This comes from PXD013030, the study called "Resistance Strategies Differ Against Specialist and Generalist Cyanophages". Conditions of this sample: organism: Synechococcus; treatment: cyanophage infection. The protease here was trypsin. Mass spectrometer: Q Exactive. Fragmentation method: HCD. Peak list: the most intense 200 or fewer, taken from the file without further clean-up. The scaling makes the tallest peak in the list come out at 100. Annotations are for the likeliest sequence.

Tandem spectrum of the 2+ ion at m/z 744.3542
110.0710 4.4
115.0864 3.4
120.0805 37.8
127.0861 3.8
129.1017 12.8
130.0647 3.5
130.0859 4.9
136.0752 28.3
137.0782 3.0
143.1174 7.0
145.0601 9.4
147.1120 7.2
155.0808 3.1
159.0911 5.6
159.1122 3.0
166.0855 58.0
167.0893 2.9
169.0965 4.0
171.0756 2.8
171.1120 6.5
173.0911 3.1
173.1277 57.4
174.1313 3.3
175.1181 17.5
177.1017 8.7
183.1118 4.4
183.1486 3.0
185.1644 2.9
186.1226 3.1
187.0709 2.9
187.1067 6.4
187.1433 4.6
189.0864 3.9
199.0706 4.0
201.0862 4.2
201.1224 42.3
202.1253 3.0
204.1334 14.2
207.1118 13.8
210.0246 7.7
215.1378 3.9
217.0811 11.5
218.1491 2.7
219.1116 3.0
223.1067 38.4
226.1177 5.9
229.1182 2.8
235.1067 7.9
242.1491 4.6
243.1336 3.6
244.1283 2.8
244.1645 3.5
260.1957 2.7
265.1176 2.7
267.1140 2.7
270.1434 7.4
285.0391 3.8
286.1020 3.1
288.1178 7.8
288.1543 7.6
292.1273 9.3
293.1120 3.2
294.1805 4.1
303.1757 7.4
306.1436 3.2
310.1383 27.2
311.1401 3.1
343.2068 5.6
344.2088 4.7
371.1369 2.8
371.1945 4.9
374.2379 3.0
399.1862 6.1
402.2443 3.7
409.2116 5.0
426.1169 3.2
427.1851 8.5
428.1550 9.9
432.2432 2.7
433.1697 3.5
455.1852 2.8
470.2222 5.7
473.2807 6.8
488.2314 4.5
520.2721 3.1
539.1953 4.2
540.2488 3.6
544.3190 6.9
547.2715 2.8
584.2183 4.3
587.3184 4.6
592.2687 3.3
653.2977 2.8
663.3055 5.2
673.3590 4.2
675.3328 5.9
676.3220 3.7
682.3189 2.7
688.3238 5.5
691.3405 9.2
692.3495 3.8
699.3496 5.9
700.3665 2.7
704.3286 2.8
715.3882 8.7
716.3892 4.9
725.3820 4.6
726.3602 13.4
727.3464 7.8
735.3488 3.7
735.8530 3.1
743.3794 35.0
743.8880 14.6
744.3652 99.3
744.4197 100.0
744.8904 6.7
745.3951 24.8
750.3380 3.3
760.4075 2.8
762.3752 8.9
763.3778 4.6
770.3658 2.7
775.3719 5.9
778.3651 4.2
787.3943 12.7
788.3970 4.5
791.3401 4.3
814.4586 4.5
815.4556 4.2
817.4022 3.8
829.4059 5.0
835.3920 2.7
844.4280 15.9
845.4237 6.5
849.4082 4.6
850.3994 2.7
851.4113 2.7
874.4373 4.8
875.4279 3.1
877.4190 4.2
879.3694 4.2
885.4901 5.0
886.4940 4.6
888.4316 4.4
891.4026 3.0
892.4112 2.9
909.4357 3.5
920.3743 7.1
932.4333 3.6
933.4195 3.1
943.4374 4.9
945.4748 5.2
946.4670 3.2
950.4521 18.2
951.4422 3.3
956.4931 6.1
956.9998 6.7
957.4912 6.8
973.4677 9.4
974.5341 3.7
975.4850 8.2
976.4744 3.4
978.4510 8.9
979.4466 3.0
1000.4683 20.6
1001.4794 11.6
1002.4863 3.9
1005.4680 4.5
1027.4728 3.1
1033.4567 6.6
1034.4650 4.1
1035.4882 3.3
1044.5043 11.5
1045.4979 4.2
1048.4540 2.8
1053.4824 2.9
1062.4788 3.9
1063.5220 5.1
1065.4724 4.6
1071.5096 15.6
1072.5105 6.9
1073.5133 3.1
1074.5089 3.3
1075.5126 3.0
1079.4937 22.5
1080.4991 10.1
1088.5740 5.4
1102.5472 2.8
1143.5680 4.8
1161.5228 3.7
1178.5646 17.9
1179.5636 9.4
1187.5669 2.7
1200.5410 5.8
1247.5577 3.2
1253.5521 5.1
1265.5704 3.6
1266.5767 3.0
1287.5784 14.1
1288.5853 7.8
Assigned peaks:
166.0855	y1 +F
223.1067	y2 +G
310.1383	y3 +S
829.4059	y7
1000.4683	y9 +GN
1071.5096	y10 +A
1200.5410	y11 +E
1287.5784	y12 +S
201.1224	b2 +SL
288.1543	b3 +S
488.2314	b5 +EA
787.3943	b8 +GNK
950.4521	b9 +Y
1079.4937	b10 +E
540.2488	b10(2+)
1178.5646	b11 +V
292.1273	y3-H2O
592.2687	y11-NH3(2+)
183.1118	b2-H2O
270.1434	b3-H2O
399.1862	b4-H2O
470.2222	b5-H2O
770.3658	b8-NH3
933.4195	b9-NH3
1062.4788	b10-NH3
653.2977	b13-NH3(2+)
173.1277	a2
735.3488	precursor-H2O(2+)
145.0601	internal SG
159.1122	internal VS-CO
169.0965	internal VS-H2O
173.0911	internal EA-CO
187.1067	internal VS
189.0864	internal SE-CO
199.0706	internal SE-H2O
201.0862	internal EA
217.0811	internal SE
226.1177	internal VSG-H2O
229.1182	internal EV
244.1283	internal VSG
265.1176	internal YE-CO
288.1178	internal SEA
293.1120	internal YE
520.2721	internal KYEV
120.0805	imm(F)
136.0752	imm(Y)
137.0782	imm(Y) iso1
167.0893	y1 iso1
174.1313	a2 iso1
202.1253	b2 iso1
311.1401	y3 iso1
735.8530	precursor-H2O(2+) iso1
788.3970	b8 iso1
1001.4794	y9 iso1
1002.4863	y9 iso2
1072.5105	y10 iso1
1073.5133	y10 iso2
1074.5089	y10 iso3
1080.4991	b10 iso1
1179.5636	b11 iso1
1288.5853	y12 iso1
Rank 1: SLSEAGNKYEVSGF
ID confidence: 99%
Calculated monoisotopic mass: 1486.6940 Da
Intensity explained: 40%
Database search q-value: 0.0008
Observed mass: 1486.694 Da
Cleavage: one end was not made by the enzyme